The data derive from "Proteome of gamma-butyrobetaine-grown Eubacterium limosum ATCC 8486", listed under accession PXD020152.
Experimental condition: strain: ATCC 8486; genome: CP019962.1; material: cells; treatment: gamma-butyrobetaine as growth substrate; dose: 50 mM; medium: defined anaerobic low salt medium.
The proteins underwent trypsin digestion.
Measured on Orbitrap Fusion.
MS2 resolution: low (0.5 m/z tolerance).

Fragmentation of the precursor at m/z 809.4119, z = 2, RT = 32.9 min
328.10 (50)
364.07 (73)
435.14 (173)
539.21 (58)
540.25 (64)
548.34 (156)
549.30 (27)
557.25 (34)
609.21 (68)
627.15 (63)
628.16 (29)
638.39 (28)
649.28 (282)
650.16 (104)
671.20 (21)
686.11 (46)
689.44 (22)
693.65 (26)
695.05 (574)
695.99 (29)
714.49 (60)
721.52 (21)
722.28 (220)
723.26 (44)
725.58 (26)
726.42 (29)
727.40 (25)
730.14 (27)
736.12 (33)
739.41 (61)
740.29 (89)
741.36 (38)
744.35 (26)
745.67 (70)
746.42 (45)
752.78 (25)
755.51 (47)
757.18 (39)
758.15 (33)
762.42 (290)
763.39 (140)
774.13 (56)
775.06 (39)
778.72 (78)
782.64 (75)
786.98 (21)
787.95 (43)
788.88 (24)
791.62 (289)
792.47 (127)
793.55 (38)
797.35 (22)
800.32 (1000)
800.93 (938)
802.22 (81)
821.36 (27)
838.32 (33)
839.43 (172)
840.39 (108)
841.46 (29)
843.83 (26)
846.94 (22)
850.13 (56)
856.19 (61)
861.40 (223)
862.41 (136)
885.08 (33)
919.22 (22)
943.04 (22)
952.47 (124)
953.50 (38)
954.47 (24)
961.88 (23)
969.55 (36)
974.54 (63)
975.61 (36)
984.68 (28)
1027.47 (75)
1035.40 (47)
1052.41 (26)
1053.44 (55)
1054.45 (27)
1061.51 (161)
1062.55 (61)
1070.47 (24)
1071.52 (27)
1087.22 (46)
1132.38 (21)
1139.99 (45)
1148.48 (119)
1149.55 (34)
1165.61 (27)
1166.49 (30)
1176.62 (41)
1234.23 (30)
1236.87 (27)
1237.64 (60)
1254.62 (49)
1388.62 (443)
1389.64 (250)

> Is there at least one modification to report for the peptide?
Yes: carbamidomethylation on C13.

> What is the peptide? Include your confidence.
QTPDDSIVLTLAC[Carbamidomethyl]GK
Confidence: 99%
Other candidates: none in contention

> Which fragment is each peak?
364.07 [y3] | 435.14 [y4] | 539.21 [b5-18] | 548.34 [y5] | 549.30 [y5 13C] | 557.25 [b5] | 627.15 [b6-17] | 628.16 [b6-17 13C] | 649.28 [y6] | 650.16 [y6 13C] | 695.05 [y13(2+)] | 740.29 [b7-17] | 741.36 [b7-17 13C] | 744.35 [y7-18] | 757.18 [b7] | 762.42 [y7] | 763.39 [y7 13C] | 800.32 [p-18(2+)] | 838.32 [b8-18] | 839.43 [b8-17] | 840.39 [b8-17 13C] | 861.40 [y8] | 862.41 [y8 13C] | 952.47 [b9-17] | 953.50 [b9-17 13C] | 969.55 [b9] | 974.54 [y9] | 975.61 [y9 13C] | 1052.41 [b10-18] | 1053.44 [b10-17] | 1054.45 [b10-17 13C] | 1061.51 [y10] | 1062.55 [y10 13C] | 1070.47 [b10] | 1165.61 [b11-18] | 1166.49 [b11-17] | 1176.62 [y11] | 1237.64 [b12-17] | 1254.62 [b12] | 1388.62 [y13] | 1389.64 [y13 13C]

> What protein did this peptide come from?
Hydroxylamine reductase (hcp, A0A6N3GR39), residues 391 to 405.

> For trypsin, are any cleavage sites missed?
None were missed.